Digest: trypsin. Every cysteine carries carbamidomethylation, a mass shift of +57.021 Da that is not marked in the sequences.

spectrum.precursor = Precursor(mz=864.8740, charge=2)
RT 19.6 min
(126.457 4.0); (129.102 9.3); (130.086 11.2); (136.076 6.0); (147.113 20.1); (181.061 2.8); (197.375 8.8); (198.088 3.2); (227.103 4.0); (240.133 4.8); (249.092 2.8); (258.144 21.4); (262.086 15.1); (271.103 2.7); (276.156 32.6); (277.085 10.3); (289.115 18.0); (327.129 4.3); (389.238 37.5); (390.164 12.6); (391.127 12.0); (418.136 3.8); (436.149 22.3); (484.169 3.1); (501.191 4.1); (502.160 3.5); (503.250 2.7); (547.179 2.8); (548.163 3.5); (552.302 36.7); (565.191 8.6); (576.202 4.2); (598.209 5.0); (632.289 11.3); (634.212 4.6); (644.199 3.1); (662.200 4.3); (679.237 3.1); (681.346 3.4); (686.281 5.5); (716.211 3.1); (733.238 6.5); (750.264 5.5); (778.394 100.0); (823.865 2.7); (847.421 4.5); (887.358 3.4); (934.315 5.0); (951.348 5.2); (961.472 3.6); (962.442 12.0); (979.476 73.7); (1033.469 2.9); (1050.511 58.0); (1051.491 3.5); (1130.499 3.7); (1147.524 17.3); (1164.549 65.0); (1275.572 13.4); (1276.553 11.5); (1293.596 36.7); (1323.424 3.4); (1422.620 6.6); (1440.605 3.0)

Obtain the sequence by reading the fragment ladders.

For the precursor at m/z 864.8740 in charge state 2+, the neutral mass is 1727.733 Da.

From a start of water plus a proton (19.018), the y ions read from the C-terminal end:
y1 147.113: +128.095 = K
y2 276.156: +129.043 = E
y3 389.238: +113.082 = L/I
y4 552.302: +163.064 = Y
y5 681.346: +129.044 = E
y6 778.394: +97.048 = P
y8 979.476: +201.082 = a gap, perhaps N + S
y9 1050.511: +71.035 = A
y10 1164.549: +114.038 = N
y11 1293.596: +129.047 = E
From the end of the y ladder to the whole peptide (MH+): 435.14 = residues left unassigned

Starting from a proton (1.007), the b series reads from the N-terminus:
b? 289.115: +288.108 = a gap, perhaps C(+57.02) + K, or C(+57.02) + Q
b? 436.149: +147.034 = M(+15.99)
b? 565.191: +129.042 = E
b? 679.237: +114.046 = N
b? 750.264: +71.027 = A
b? 951.348: +201.084 = a gap, perhaps N + S

Putting the steps together: {288.108}M(+15.99)ENA{201.084}PEYLEK. This is not a full sequence. Any L could be I.

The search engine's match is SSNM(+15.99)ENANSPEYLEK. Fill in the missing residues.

288.108 Da is SSN, whose residues add up to 288.107.
201.084 Da is NS, whose residues add up to 201.075.
Calculated mass 1727.731 Da; observed 1727.733 Da.

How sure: 0.99
Explained peaks:
mz,ion
147.113,y1 +K
276.156,y2 +E
389.238,y3 +L
552.302,y4 +Y
681.346,y5 +E
778.394,y6 +P
979.476,y8 +NS
1050.511,y9 +A
1164.549,y10 +N
1293.596,y11 +E
289.115,b3 +SSN
436.149,b4 +M(+15.99)
565.191,b5 +E
679.237,b6 +N
750.264,b7 +A
951.348,b9 +NS
129.102,y1-H2O
130.086,y1-NH3
258.144,y2-H2O
847.421,y7-H2O
961.472,y8-H2O
962.442,y8-NH3
1147.524,y10-NH3
1275.572,y11-H2O
1276.553,y11-NH3
1422.620,y12-H2O
271.103,b3-H2O
418.136,b4-H2O
501.191,b5-CH4SO
547.179,b5-H2O
548.163,b5-NH3
662.200,b6-NH3
733.238,b7-NH3
934.315,b9-NH3
227.103,int. PE
249.092,int. M(+15.99)E-CO
262.086,int. NM(+15.99)
277.085,int. M(+15.99)E
390.164,int. PEY
391.127,int. NM(+15.99)E
503.250,int. PEYL
632.289,int. PEYLE
136.076,imm. Y